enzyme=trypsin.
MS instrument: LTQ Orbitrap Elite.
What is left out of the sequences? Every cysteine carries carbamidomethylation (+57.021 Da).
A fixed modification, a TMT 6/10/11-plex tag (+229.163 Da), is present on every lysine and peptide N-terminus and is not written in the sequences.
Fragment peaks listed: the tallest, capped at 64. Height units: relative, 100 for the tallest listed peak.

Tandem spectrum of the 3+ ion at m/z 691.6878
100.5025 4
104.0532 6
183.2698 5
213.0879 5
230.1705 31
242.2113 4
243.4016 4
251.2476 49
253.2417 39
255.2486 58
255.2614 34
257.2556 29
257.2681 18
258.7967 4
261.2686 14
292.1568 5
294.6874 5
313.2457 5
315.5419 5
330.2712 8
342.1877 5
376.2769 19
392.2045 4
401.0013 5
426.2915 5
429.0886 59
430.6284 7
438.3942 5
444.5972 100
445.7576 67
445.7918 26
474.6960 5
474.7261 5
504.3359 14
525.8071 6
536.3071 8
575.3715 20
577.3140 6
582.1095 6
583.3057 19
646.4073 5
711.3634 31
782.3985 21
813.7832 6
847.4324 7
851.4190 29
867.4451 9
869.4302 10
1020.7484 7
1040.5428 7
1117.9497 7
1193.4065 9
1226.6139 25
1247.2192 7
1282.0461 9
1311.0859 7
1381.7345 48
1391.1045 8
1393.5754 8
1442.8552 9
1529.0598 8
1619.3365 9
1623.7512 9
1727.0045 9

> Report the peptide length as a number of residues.
A total of 15 residues.

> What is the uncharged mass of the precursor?
The m/z less the proton mass (1.00728), all multiplied by 3, is 2072.042 Da.

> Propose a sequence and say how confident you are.
HTDQASMPDNTAAQK [0.99]

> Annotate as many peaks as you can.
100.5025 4 ?
104.0532 6 imm(M)
183.2698 5 ?
213.0879 5 ?
230.1705 31 cleaved tag
242.2113 4 ?
243.4016 4 ?
251.2476 49 ?
253.2417 39 ?
255.2486 58 ?
255.2614 34 ?
257.2556 29 ?
257.2681 18 ?
258.7967 4 ?
261.2686 14 ?
292.1568 5 b3(2+)
294.6874 5 ?
313.2457 5 ?
315.5419 5 ?
330.2712 8 ?
342.1877 5 ?
376.2769 19 y1
392.2045 4 ?
401.0013 5 ?
426.2915 5 ?
429.0886 59 ?
430.6284 7 ?
438.3942 5 ?
444.5972 100 ?
445.7576 67 ?
445.7918 26 ?
474.6960 5 ?
474.7261 5 ?
504.3359 14 y2
525.8071 6 ?
536.3071 8 ?
575.3715 20 y3
577.3140 6 ?
582.1095 6 ?
583.3057 19 b3
646.4073 5 y4
711.3634 31 b4
782.3985 21 b5
813.7832 6 ?
847.4324 7 ?
851.4190 29 b6-18
867.4451 9 ?
869.4302 10 b6
1020.7484 7 ?
1040.5428 7 ?
1117.9497 7 ?
1193.4065 9 ?
1226.6139 25 ?
1247.2192 7 ?
1282.0461 9 ?
1311.0859 7 ?
1381.7345 48 ?
1391.1045 8 ?
1393.5754 8 ?
1442.8552 9 ?
1529.0598 8 ?
1619.3365 9 ?
1623.7512 9 ?
1727.0045 9 ?

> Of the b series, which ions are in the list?
b3, b4, b5 and b6.

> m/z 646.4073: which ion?
m/z 646.4073 represents y4, namely the last 4 residues (AAQK), charge 1+.

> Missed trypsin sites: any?
No, none.